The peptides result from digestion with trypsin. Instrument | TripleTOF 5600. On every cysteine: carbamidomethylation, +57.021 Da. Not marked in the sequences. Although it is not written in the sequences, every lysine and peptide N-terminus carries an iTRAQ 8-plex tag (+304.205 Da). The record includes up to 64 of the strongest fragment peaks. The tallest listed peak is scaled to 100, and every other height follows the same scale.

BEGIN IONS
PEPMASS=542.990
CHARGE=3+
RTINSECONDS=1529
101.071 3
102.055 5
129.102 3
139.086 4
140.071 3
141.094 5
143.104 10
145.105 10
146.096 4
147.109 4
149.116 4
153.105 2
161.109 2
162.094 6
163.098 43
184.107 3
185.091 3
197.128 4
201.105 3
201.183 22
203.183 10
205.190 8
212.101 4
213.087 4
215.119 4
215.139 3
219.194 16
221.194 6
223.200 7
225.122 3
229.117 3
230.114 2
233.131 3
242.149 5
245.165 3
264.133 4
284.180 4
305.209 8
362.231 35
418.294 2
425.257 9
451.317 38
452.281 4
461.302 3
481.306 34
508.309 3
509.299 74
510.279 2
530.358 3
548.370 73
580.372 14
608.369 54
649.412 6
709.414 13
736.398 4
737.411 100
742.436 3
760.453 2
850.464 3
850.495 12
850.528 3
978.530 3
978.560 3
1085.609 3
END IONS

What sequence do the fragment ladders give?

A neutral mass of 1625.948 Da follows from the precursor at m/z 542.990 with charge 3+.

y series (read from the C-terminus; start 19.018, water plus a proton):
y1 451.317: +432.299 = K(+304.21)
y2 548.370: +97.053 = P
y3 649.412: +101.042 = T
Subtract the last y ion from the whole peptide (MH+): 977.54 = unidentified residues

Beginning at a proton (1.007), read the b ions from the N-terminus:
b1 362.231: +361.224 = G with the terminal +304.21
b2 509.299: +147.068 = F
b3 608.369: +99.070 = V
b4 737.411: +129.042 = E
b5 850.495: +113.084 = L/I
b6 978.560: +128.065 = Q
Gap between the last b ion and the whole peptide (MH+, less water): 630.38 = unidentified residues

Matched to GFVEIQTPK, 1625.960 Da calc. The mass differences alone cannot distinguish L from I.

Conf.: 99%
Assignments: b4 737.411; b2 509.299; y2 548.370; b3 608.369; y1 451.317; b1 362.231; a2 481.306; a3 580.372; a4 709.414; b5 850.495; tag ion 305.209; y3 649.412; immonium E 102.055; internal-IQ 242.149; internal-QT-H2O 212.101; internal-VE 229.117; immonium Q 101.071; b6 978.560; y2-H2O 530.358; internal-QT 230.114; y4-NH3 760.453